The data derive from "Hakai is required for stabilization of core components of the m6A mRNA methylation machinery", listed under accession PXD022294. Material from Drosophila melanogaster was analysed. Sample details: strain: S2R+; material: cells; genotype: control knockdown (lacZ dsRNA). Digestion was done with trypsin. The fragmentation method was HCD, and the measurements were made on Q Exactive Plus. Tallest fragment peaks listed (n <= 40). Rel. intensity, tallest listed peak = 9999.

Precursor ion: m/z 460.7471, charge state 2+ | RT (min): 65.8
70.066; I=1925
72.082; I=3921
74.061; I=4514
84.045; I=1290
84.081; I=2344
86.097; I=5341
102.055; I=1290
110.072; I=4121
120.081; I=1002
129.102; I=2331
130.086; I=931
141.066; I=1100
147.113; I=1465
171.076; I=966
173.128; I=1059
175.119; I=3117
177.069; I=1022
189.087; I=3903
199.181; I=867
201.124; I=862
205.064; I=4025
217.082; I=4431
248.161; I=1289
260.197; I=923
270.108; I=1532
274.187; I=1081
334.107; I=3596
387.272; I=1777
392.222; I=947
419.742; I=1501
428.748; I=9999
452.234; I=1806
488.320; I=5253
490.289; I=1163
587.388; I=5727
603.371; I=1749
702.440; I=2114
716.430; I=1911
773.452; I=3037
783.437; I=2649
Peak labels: 175.119 (y1), 274.187 (y2), 387.272 (y3), 488.320 (y4), 587.388 (y5), 716.430 (y6), 773.452 (y7), 205.064 (b2), 334.107 (b3), 141.066 (b2-CH4SO), 270.108 (b3-CH4SO), 177.069 (a2), 428.748 (prec-CH4SO^2+), 452.234 (prec-NH3^2+), 173.128 (internal VT-CO), 201.124 (internal VT), 72.082 (immonium V), 74.061 (immonium T), 84.045 (immonium E-H2O), 86.097 (immonium L/I), 102.055 (immonium E)
First choice: M(+15.99)GEVTLVR (prob. 99%)
PTMs: oxidation on M1
Explained intensity: 63%
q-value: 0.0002
Protein's organism: Drosophila melanogaster
Precursor neutral mass: 919.480 Da
Order not fixed by the main ion series: none